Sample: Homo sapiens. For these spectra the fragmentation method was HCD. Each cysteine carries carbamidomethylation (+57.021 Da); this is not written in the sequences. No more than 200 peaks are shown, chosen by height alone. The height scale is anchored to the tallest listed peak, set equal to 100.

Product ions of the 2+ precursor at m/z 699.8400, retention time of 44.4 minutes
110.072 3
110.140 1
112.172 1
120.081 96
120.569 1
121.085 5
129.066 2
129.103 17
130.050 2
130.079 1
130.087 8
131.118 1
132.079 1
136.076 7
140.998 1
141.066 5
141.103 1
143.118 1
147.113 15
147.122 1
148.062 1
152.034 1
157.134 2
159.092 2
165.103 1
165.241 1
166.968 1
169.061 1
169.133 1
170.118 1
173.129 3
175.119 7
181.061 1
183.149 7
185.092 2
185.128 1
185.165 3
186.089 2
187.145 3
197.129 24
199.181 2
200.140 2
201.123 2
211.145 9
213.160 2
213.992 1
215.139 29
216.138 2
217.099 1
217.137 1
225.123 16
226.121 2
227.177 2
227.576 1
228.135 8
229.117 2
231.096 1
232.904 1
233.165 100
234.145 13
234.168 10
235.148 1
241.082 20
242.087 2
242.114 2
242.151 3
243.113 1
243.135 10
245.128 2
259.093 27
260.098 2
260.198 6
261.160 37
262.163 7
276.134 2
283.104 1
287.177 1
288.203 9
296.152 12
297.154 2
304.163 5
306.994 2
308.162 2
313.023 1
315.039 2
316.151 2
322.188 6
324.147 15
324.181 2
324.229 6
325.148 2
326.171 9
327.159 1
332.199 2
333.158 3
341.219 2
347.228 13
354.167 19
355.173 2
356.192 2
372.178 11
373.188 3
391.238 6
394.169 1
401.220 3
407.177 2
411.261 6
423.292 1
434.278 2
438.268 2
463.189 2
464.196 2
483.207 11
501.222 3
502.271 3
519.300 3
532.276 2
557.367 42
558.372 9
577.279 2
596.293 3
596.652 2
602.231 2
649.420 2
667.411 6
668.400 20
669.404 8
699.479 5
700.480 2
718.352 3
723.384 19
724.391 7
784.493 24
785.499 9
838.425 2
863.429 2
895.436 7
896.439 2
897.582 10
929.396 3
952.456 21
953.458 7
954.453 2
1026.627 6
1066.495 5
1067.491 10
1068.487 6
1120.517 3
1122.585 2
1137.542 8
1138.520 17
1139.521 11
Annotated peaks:
- 147.113: y1
- 260.198: y2
- 391.238: y3
- 519.300: y4
- 723.384: y6
- 838.425: y7
- 895.436: y8
- 952.456: y9
- 1067.491: y10
- 1138.520: y11
- 261.160: b2
- 332.199: b3
- 129.103: y1-H2O
- 130.087: y1-NH3
- 502.271: y4-NH3
- 1120.517: y11-H2O
- 233.165: a2
- 333.158: internal GFQ
- 373.188: internal QMI
- 407.177: internal FQM
- 464.196: internal GFQM
- 120.081: imm F
- 121.085: imm F M+1
- 234.168: a2 M+1
- 262.163: b2 M+1
- 724.391: y6 M+1
- 896.439: y8 M+1
- 953.458: y9 M+1
- 954.453: y9 M+2
- 1068.487: y10 M+1
- 1139.521: y11 M+1
Candidate: FLAN(deam)GGDGFQMIK
ID confidence: 99%
Mods: deamidation on N4
Chemical formula: C63H95N15O19S
Calculated mass: 1397.6649 Da
Precursor error: +0.4 ppm
Source protein: 5'-nucleotidase (NT5E, P21589)
Protein's organism: Homo sapiens
Neutral mass: 1397.665 Da
Order taken from the database: F1-L2, G8-F9